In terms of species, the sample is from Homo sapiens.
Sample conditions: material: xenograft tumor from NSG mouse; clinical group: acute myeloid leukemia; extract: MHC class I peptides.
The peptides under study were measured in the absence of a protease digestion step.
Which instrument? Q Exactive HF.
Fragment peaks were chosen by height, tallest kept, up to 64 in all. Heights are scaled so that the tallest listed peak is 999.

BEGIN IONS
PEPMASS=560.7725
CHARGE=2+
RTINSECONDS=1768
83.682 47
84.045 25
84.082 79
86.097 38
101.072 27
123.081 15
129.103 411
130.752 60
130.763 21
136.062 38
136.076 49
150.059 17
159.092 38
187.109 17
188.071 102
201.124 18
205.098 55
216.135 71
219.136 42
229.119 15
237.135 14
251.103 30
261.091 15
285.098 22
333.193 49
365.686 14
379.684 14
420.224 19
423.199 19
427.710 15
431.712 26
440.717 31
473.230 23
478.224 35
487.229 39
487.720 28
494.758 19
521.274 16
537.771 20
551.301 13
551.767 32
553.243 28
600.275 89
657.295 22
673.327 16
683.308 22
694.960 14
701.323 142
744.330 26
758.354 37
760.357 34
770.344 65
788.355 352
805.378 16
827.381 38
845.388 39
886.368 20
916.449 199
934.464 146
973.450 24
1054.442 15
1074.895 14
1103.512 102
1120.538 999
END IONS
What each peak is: 205.098 -> y1+ +W, 333.193 -> y2+ +K, 420.224 -> y3+ +S, 521.274 -> y4+ +T, 600.275 -> b5+, 701.323 -> b6+ +T, 788.355 -> b7+ +S, 916.449 -> b8+ +K, 683.308 -> b6-H2O+, 770.344 -> b7-H2O+, 673.327 -> a6+, 760.357 -> a7+, 551.767 -> precursor-H2O++, 1120.538 -> precursor+, 84.045 -> immonium E-H2O, 84.082 -> immonium K-NH3, 101.072 -> immonium Q, 159.092 -> immonium W
Candidate: REQGETSKW - 0.99
Formula: C47H73N15O17
Error: -0.4 ppm
Bond coverage: 4 of 8
Organism: Homo sapiens
Observed mass: 1119.530 Da
Order not shown by the fragments: R1-E5